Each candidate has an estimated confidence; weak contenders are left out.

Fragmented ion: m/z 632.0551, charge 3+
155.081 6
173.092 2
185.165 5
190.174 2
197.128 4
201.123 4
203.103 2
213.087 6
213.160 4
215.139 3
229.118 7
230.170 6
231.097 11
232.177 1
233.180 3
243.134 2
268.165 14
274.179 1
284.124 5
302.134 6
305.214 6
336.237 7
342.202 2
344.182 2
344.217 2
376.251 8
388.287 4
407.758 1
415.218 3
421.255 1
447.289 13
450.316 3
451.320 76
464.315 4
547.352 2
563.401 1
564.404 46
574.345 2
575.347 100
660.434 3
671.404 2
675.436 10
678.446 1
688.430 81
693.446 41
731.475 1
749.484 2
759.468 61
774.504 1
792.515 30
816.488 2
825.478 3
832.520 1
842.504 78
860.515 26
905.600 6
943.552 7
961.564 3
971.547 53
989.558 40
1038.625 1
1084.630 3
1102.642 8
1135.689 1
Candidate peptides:
  (+304.21)-AAQLATEIVELK(+304.21) 0.99
Monoisotopic mass: 1893.1432 Da
Mass error: +0.1 ppm
Bond coverage: 11 of 11
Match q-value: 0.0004
From protein: Early endosome antigen 1 (EEA1, A0A9F5MV58)
Organism: Python bivittatus
Measured neutral mass: 1893.143 Da
Residues whose order the peaks leave open: none
Interpreted peaks:
155.081	internal-AT-18
173.092	internal-AT
185.165	internal-IV-28
201.123	internal-VE-28
203.103	internal-TE-28
213.087	internal-TE-18
213.160	internal-IV
215.139	internal-EI-28
229.118	internal-VE
231.097	internal-TE
243.134	internal-EI
284.124	internal-ATE-18
302.134	internal-ATE
305.214	whole tag
342.202	internal-EIV
344.182	internal-TEI
376.251	b1
415.218	internal-LATE
447.289	b2
451.320	y1
547.352	a3
564.404	y2
575.347	b3
660.434	a4
671.404	b4-17
675.436	y3-18
688.430	b4
693.446	y3
731.475	a5
759.468	b5
774.504	y4-18
792.515	y4
832.520	a6
842.504	b6-18
860.515	b6
905.600	y5
961.564	a7
971.547	b7-18
989.558	b7
1084.630	b8-18
1102.642	b8
1135.689	y7

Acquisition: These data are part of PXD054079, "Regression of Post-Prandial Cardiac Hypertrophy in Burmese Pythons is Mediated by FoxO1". Organism: Python bivittatus. The sample: material: heart ventricle tissue; mixed: pooled feeding timepoints (TMT multiplex). Digestion was done with trypsin. Measurements were performed with Q Exactive HF-X as the instrument. Peaks come from MaxQuant's processed lists, in which most multiply charged fragments are given as 1+.